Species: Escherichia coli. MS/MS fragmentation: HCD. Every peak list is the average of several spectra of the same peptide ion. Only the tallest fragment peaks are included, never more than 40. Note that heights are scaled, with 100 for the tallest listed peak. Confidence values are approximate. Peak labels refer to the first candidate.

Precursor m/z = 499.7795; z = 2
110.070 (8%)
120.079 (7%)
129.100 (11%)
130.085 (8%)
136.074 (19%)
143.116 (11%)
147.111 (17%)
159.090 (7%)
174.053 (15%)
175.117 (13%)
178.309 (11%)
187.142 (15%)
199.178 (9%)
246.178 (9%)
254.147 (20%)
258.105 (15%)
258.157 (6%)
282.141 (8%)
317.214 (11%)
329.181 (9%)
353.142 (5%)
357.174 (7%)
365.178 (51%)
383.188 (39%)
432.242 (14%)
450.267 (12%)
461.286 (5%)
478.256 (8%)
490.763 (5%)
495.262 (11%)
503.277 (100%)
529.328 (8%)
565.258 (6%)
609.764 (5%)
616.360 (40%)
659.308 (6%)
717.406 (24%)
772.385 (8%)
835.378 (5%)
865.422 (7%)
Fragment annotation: y1+ 147.111 | y2+ 246.178 | y3+ 317.214 | y4+ 432.242 | y5+ 503.277 | y6+ 616.360 | y7+ 717.406 | b3+ 282.141 | b4+ 383.188 | y1-H2O+ 129.100 | y1-NH3+ 130.085 | b4-H2O+ 365.178 | b5-H2O+ 478.256 | a3+ 254.147 | prec-H2O++ 490.763 | ADA internal 258.105 | ADAV internal 357.174
Potential peptides: {"E[Glu->pyro-Glu]GITIADAVK": "confident"}
Modified residues: cyclisation to pyroglutamate on E1
Protein match: Phosphoribosylformylglycinamidine synthase (purL, P15254)
Protein positions: 629-638
Taxon: Escherichia coli